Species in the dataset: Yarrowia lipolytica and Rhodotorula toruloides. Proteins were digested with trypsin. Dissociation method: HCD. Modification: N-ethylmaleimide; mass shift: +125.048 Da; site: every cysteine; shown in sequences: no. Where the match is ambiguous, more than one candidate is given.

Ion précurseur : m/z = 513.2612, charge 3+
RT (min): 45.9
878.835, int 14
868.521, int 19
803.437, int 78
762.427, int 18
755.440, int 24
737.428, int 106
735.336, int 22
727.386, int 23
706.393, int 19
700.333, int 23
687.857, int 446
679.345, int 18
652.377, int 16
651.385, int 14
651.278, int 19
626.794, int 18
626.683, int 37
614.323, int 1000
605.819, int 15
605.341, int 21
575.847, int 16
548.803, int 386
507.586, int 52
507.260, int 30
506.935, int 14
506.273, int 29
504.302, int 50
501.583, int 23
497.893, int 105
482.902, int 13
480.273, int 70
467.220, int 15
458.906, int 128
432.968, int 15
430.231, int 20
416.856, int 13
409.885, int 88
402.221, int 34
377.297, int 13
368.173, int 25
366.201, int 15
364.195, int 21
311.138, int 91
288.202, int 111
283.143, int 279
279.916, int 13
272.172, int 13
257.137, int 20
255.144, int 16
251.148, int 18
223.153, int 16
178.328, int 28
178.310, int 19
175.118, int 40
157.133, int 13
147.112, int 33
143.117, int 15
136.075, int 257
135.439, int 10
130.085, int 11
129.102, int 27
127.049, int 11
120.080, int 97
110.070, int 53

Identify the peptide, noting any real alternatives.
YFMHRPTVSFPR
Probability correct: 99%

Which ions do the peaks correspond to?
175.12 y1 | 272.17 y2 | 506.27 y4 | 605.34 y5 | 706.39 y6 | 803.44 y7 | 402.22 y7++ | 480.27 y8++ | 548.80 y9++ | 614.32 y10++ | 409.89 y10+++ | 687.86 y11++ | 458.91 y11+++ | 311.14 b2 | 735.34 b5 | 368.17 b5++ | 467.22 b7++ | 255.14 y2-NH3 | 605.82 y10-NH3++ | 679.35 y11-NH3++ | 283.14 a2 | 507.26 parent-H2O+++ | 507.59 parent-NH3+++ | 110.07 imm H | 120.08 imm F | 136.08 imm Y